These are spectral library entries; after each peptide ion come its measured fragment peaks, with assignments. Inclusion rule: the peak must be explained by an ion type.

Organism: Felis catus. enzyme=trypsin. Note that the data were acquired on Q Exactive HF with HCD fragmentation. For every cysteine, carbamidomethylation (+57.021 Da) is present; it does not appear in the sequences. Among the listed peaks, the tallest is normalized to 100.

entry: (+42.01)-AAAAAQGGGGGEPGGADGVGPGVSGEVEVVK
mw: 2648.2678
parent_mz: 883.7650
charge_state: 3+
mz: [127.087, 129.103, 130.087, 143.082, 147.113, 155.082, 185.092, 187.072, 212.103, 214.120, 228.135, 229.120, 244.092, 246.182, 254.151, 256.130, 283.141, 301.114, 314.144, 327.167, 345.251, 373.173, 398.164, 398.206, 455.190, 474.293, 526.266, 550.303, 573.359, 583.280, 759.421, 846.456, 911.437, 945.524, 1002.554, 1099.601, 1156.625, 1312.705]
intensity: [5, 11, 6, 3, 13, 15, 50, 3, 16, 7, 7, 3, 3, 11, 3, 100, 12, 5, 5, 87, 6, 5, 15, 19, 8, 8, 11, 6, 7, 12, 8, 20, 3, 3, 7, 12, 25, 3]
label: ["internal-PG-CO", "y1-H2O", "y1-NH3", "internal-AA", "y1", "internal-PG", "b2", "internal-GE", "internal-PGG", "internal-AAA", "a3", "internal-EV", "internal-GGE", "y2", "internal-VGP", "b3", "internal-PGGA", "internal-GGGE", "internal-AQGG", "b4", "y3", "internal-VSGE", "internal-PGGAD", "b5", "internal-PGGADG", "y4", "b6", "y11++", "y5", "b7", "y7", "y8", "y20-NH3++", "y9", "y10", "y11", "y12", "y14"]
Probability correct: 0.99

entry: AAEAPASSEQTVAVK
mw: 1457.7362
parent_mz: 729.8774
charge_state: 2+
mz: [102.056, 115.087, 129.103, 130.087, 141.102, 143.082, 147.113, 169.097, 173.092, 183.077, 201.087, 240.135, 244.130, 246.182, 254.113, 256.129, 272.125, 280.131, 298.141, 315.167, 317.220, 325.151, 343.161, 369.176, 416.284, 440.214, 472.201, 517.338, 549.794, 558.799, 600.264, 645.395, 685.316, 861.469, 948.503, 1019.540, 1098.577, 1116.591]
intensity: [17, 43, 10, 8, 26, 100, 21, 30, 7, 3, 28, 7, 7, 9, 4, 10, 85, 3, 5, 5, 13, 3, 13, 3, 6, 4, 6, 6, 4, 24, 10, 6, 4, 11, 24, 17, 2, 51]
label: ["E immonium", "a2", "y1-H2O", "y1-NH3", "internal-AP-CO", "b2", "y1", "internal-AP", "internal-AE-CO", "internal-AE-H2O", "internal-AE", "internal-APA", "a3", "y2", "b3-H2O", "internal-PAS", "b3", "internal-EAP-H2O", "internal-EAP", "a4", "y3", "b4-H2O", "b4", "internal-AEAP", "y4", "b5", "internal-PASSE", "y5", "y11-H2O++", "y11++", "internal-PASSEQ", "y6", "b8", "y8", "y9", "y10", "y11-H2O", "y11"]
Probability correct: 0.99

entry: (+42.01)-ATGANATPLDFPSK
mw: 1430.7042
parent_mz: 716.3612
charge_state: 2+
mz: [120.081, 129.066, 129.103, 130.087, 141.066, 147.113, 157.097, 159.077, 183.150, 185.093, 186.088, 197.093, 211.144, 215.103, 216.135, 229.119, 230.114, 234.145, 243.109, 254.114, 257.125, 272.125, 287.136, 313.188, 314.148, 325.151, 326.172, 331.198, 343.162, 344.158, 439.195, 460.255, 473.240, 478.268, 510.233, 528.243, 593.292, 803.432, 904.484, 1089.552]
intensity: [5, 5, 15, 11, 10, 18, 5, 22, 5, 9, 16, 40, 9, 11, 5, 4, 12, 20, 6, 100, 3, 74, 4, 10, 11, 6, 44, 93, 23, 16, 6, 4, 19, 45, 9, 21, 18, 73, 18, 5]
label: ["F immonium", "internal-GA", "y1-H2O", "y1-NH3", "internal-TG-H2O", "y1", "internal-PS-CO", "internal-TG", "internal-PL-CO", "internal-PS", "internal-AN", "b2-H2O", "internal-PL", "b2", "y2-H2O", "internal-LD", "internal-TGA", "y2", "internal-GAN", "b3-H2O", "internal-ANA", "b3", "internal-NAT", "y3-H2O", "internal-GANA", "b4-H2O", "internal-PLD", "y3", "b4", "internal-TGAN", "b5-H2O", "y4-H2O", "internal-PLDF", "y4", "b6-H2O", "b6", "y5", "y7", "y8", "y10"]
Probability correct: 0.99

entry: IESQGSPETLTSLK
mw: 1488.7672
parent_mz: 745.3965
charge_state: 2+
mz: [129.103, 130.087, 147.113, 157.097, 173.128, 185.093, 186.088, 198.088, 201.123, 215.139, 216.098, 227.103, 243.134, 260.198, 273.121, 310.140, 312.156, 328.150, 330.167, 347.229, 371.157, 444.756, 448.278, 561.359, 571.810, 662.409, 888.505, 1014.538, 1032.558, 1143.588, 1247.645]
intensity: [25, 7, 23, 4, 4, 6, 7, 12, 4, 100, 50, 12, 86, 6, 19, 10, 6, 14, 6, 22, 4, 11, 27, 15, 4, 18, 85, 5, 63, 6, 31]
label: ["y1-H2O", "y1-NH3", "y1", "internal-SP-CO", "internal-SL-CO", "internal-SP", "internal-QG", "internal-SQ-H2O", "internal-SL", "a2", "internal-SQ", "internal-PE", "b2", "y2", "internal-SQG", "internal-PET-H2O", "b3-H2O", "internal-PET", "b3", "y3", "internal-GSPE", "y8++", "y4", "y5", "y11-H2O++", "y6", "y8", "y10-H2O", "y10", "y11-NH3", "y12"]
Probability correct: 0.99